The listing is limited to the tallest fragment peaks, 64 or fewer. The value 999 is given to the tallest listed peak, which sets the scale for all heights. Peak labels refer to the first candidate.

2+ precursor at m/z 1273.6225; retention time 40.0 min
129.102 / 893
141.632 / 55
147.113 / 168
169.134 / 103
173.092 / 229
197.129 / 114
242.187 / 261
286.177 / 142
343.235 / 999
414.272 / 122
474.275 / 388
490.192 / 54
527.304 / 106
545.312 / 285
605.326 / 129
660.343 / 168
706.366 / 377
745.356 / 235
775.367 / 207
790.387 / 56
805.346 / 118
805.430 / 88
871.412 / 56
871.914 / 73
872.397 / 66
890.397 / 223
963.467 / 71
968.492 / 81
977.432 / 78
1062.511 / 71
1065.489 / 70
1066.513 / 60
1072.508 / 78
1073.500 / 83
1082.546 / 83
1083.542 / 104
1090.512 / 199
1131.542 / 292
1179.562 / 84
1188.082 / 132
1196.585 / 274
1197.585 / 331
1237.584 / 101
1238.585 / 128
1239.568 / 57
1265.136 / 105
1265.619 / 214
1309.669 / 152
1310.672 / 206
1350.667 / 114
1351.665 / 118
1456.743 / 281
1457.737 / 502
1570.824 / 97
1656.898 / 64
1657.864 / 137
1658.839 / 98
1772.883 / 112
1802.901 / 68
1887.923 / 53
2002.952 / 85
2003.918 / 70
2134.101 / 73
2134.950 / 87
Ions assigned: 129.10 y1-H2O | 147.11 y1 | 169.13 int. PV-CO | 173.09 b2 | 197.13 int. PV | 242.19 int. IK | 286.18 b3 | 343.24 y3 | 414.27 b4 | 474.28 y4 | 527.30 b5-H2O | 545.31 b5 | 660.34 b6 | 706.37 y6 | 775.37 b7 | 805.43 y7 | 871.41 b15 2+ | 871.91 b15 2+ 13C | 890.40 b8 | 968.49 y8 | 977.43 b9 | 1062.51 a10 | 1072.51 b10-H2O | 1082.55 y9 | 1083.54 y9 13C | 1090.51 b10 | 1179.56 y10-NH3 | 1196.59 y10 | 1197.59 y10 13C | 1237.58 b11 | 1238.59 b11 13C | 1309.67 y11 | 1310.67 y11 13C | 1350.67 b12 | 1351.67 b12 13C | 1456.74 y12
Top hit: TAIKMDDDSIFINNYVTMMPVK (high, 99%)
Mods: none
Calculated monoisotopic mass: 2545.2267 Da
Matched intensity: 70%
Organism: Methanococcus maripaludis

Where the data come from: Species listed for the study: Nitratidesulfovibrio vulgaris str. Hildenborough and Methanococcus maripaludis S2. Sample details: treatment: monoculture; material: whole cells; medium: CCMA medium, anaerobic, 37 °C; time: stationary phase. Peptides were produced with trypsin as the protease. Instrument used: Orbitrap Exploris 480. Fragmentation used: HCD.